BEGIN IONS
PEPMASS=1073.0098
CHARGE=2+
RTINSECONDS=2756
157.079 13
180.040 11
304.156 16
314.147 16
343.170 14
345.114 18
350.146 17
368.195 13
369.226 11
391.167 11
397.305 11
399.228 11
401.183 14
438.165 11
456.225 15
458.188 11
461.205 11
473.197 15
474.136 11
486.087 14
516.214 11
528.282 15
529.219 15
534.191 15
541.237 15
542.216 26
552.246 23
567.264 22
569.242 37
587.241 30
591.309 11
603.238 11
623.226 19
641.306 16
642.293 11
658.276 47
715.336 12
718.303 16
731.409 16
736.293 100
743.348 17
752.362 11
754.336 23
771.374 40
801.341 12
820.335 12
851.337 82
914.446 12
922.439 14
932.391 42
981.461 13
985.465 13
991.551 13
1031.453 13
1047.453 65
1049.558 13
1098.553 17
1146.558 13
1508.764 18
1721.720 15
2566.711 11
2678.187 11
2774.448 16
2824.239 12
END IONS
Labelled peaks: [(851.34, "y8"), (1047.45, "y10"), (1146.56, "y11"), (474.14, "b4"), (587.24, "b5"), (658.28, "b6"), (771.37, "b7"), (1098.55, "b10"), (736.29, "y7-H2O"), (932.39, "y9-H2O"), (569.24, "b5-H2O"), (754.34, "b7-NH3"), (981.46, "b9-H2O"), (343.17, "internal DNI"), (345.11, "internal DDN"), (350.15, "internal FSD"), (458.19, "internal DDNI"), (528.28, "internal PVPSF")]
ID: EDDNIAIIDVPVPSFSDSDP
ID confidence: very likely, 90%
Alternative assignments: none
Chemical formula: C93H141N21O37; Precursor error: +11.8 ppm; Backbone bonds with an ion: 7 of 19; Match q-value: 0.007

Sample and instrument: In terms of species, the sample is from Homo sapiens. No protease step here; the peptides were measured undigested. MS used: TripleTOF 5600.